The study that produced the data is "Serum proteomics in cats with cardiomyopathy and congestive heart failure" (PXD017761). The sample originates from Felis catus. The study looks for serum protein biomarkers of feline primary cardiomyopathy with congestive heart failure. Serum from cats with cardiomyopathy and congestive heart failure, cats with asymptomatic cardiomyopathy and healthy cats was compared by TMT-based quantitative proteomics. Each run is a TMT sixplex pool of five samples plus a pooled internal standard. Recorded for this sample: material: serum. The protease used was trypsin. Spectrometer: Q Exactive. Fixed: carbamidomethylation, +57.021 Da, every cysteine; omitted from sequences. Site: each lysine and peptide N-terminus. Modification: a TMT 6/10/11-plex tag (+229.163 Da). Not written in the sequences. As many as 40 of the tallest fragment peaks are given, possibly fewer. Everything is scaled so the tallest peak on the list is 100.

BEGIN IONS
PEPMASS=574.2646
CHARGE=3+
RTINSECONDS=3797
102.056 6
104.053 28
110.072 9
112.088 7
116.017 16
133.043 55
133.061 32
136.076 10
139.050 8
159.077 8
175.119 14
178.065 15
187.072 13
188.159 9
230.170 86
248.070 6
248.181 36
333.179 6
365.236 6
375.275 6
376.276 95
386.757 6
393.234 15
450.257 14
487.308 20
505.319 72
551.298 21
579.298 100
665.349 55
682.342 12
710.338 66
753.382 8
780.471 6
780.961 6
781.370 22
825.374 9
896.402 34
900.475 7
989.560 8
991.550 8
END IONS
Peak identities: 579.298 b3; 376.276 y1; 230.170 cleaved tag; 505.319 y2; 710.338 b4; 133.043 Imm-C(cam); 665.349 y3; 896.402 b6; 104.053 Imm-M; 781.370 b5; 551.298 a3; 487.308 y2-H2O; 393.234 b1; 450.257 b2; 187.072 internal GE; 682.342 a4; 136.076 Imm-Y; 825.374 y4; 753.382 a5; 159.077 internal GE-CO; 102.056 Imm-E; 333.179 y3++; 365.236 a1
Peptide: YGEMADCCEK (high)
Modifications: only the fixed ones | Elemental formula: C65[13C]8H115N15[15N]2O24S3 | Share of listed intensity explained: 79% | Precursor neutral mass: 1719.772 Da | Stretches of unproven order: none